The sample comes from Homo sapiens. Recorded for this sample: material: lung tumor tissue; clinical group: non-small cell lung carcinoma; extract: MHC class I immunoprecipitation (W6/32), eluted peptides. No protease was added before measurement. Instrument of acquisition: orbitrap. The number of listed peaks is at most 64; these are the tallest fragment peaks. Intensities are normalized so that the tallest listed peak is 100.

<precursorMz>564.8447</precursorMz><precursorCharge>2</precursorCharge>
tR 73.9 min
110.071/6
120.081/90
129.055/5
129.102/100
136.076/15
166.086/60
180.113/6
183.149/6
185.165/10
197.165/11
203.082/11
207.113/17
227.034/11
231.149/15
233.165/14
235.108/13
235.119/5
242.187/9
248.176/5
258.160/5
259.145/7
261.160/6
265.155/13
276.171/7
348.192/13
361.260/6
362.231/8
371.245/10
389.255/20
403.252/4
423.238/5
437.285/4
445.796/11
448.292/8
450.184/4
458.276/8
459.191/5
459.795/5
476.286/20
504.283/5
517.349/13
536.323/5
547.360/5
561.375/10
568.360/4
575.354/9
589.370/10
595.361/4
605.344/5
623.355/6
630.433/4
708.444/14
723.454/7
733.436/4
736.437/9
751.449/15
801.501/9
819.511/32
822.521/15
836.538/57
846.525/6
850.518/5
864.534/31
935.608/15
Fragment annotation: 120.081 = imm(F), 166.086 = y1, 248.176 = a2, 258.160 = b2-H2O, 259.145 = b2-NH3, 265.155 = y2, 276.171 = b2, 348.192 = internal-SFL, 361.260 = a3, 371.245 = b3-H2O, 389.255 = b3, 476.286 = internal-FIKS, 517.349 = b4, 723.454 = a6, 733.436 = b6-H2O, 751.449 = b6, 836.538 = a7, 846.525 = b7-H2O, 864.534 = b7
Candidates: {"KFIKSFLVF": "99%"}
Modified residues: none | Formula: C59H89N11O11 | Monoisotopic mass: 1127.6743 Da | Precursor mass error: +0.5 ppm | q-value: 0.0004 | Protein match: Exportin-2 (CSE1L, P55060) | Protein positions: 785-793 | Species: Homo sapiens